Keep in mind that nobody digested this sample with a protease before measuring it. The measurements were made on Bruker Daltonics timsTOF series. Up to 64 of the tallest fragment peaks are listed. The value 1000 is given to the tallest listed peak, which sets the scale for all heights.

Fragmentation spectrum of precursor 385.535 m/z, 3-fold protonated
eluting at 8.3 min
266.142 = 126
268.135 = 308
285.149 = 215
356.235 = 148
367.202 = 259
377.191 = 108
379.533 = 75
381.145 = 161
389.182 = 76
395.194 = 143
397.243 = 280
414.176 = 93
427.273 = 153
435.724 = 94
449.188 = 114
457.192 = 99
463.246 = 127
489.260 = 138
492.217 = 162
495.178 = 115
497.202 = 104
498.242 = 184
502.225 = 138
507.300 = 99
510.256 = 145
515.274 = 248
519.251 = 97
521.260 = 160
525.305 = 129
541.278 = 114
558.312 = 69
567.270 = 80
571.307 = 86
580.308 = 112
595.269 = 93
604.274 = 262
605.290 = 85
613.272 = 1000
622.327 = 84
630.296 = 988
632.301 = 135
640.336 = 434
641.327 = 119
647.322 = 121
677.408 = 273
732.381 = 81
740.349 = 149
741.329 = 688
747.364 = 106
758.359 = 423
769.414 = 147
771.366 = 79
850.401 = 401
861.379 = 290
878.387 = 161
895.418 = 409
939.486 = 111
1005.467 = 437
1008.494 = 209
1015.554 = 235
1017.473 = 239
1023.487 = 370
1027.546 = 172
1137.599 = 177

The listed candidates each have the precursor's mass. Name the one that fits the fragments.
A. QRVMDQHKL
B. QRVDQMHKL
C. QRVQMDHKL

A (QRVMDQHKL).

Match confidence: high, 90%
Annotated peaks: y3+ at 397.243 | y4+ at 525.305 | y5+ at 640.336 | y6+ at 771.366 | y7++ at 435.724 | b4+ at 515.274 | b5+ at 630.296 | b6+ at 758.359 | b7+ at 895.418 | b8+ at 1023.487 | y4-H2O+ at 507.300 | y5-H2O+ at 622.327 | y6-H2O++ at 377.191 | y8-H2O+ at 1008.494 | b2-NH3+ at 268.135 | b3-NH3+ at 367.202 | b4-NH3+ at 498.242 | b5-NH3+ at 613.272 | b6-H2O+ at 740.349 | b6-NH3+ at 741.329 | b7-NH3+ at 878.387 | b8-H2O+ at 1005.467 | a3+ at 356.235 | precursor-H2O+++ at 379.533 | internal-DQH at 381.145